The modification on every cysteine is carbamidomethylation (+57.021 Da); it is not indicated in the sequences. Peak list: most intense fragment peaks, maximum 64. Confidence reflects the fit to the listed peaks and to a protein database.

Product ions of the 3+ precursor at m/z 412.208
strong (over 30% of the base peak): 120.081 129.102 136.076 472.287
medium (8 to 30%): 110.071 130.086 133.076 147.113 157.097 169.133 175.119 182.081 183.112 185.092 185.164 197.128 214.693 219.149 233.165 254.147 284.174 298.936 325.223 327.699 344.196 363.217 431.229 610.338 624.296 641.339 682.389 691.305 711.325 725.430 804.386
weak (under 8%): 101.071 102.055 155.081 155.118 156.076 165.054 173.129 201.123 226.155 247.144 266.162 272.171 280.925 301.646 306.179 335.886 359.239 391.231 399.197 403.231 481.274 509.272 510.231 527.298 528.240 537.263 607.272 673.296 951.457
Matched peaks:
| m/z | ion |
|---|---|
| 147.113 | y1 |
| 284.174 | y2 |
| 399.197 | y3 |
| 528.240 | y4 |
| 691.305 | y5 |
| 804.386 | y6 |
| 185.092 | b2 |
| 431.229 | b4 |
| 129.102 | y1-H2O |
| 130.086 | y1-NH3 |
| 266.162 | y2-H2O |
| 510.231 | y4-H2O |
| 673.296 | y5-H2O |
| 157.097 | a2 |
| 403.231 | a4 |
| 344.196 | PVF internal |
| 102.055 | immonium E |
| 110.071 | immonium H |
| 120.081 | immonium F |
| 136.076 | immonium Y |
Sequences that fit:
* SPVFIYEDHK	99%
Formula: C58H83N13O17
Monoisotopic mass: 1233.6030 Da
Explained intensity: 44%
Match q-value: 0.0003
Neutral mass: 1233.602 Da
Order not fixed by the main ion series: S1-P2, V3-F4

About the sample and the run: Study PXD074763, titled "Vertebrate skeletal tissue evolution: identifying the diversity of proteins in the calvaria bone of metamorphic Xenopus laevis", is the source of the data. Sample organism: Xenopus laevis. Experimental condition: material: calvaria bone (frontoparietal); time: stage NF60 (metamorphic tadpole). Digestion enzyme: trypsin. The mass spectrometer was Q Exactive HF-X. These are deconvoluted peaks, so an ion of higher charge, the precursor included, can appear at its 1+ m/z.